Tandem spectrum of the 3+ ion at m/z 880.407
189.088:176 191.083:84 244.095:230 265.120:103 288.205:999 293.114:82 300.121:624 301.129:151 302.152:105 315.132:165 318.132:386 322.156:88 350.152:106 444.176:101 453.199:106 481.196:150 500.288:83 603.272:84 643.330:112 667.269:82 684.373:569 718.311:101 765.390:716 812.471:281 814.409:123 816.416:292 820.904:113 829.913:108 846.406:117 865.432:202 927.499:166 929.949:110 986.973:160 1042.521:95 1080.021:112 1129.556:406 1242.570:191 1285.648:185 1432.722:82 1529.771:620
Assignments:
- 288.205: y2
- 500.288: y4
- 684.373: y6
- 812.471: y7
- 927.499: y8
- 1042.521: y9
- 1129.556: y10
- 1285.648: y12
- 643.330: y12(2+)
- 1432.722: y13
- 1529.771: y14
- 765.390: y14(2+)
- 829.913: y15(2+)
- 865.432: y16(2+)
- 929.949: y17(2+)
- 986.973: y18(2+)
- 1080.021: y19(2+)
- 189.088: b2
- 318.132: b3
- 481.196: b4
- 667.269: b5
- 820.904: y15-18(2+)
- 300.121: b3-18
- 453.199: a4
- 244.095: internal NE
- 265.120: internal EY-28
- 293.114: internal EY
- 302.152: internal PFG
- 315.132: internal NEA
- 322.156: internal YW-28
- 350.152: internal YW
- 444.176: internal NEAE
Match: STEYWNEAEPFGVSDDKPSPDLR - near certain, 99%
Monoisotopic mass: 2638.1823 Da
Intensity explained: 87%
Bond coverage: 17 of 22
Precursor neutral mass: 2638.199 Da
Order taken from the database: S1-T2, G12-V13, P18-S19, P20-D21, L22-R23

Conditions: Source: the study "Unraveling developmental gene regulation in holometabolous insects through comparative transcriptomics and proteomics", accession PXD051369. Source species: Bombyx mori. Recorded for this sample: material: whole animal; time: egg, freshly laid (white); stage: egg. The protease here was trypsin. The fragmentation method was HCD, and the measurements were made on Orbitrap Exploris 480.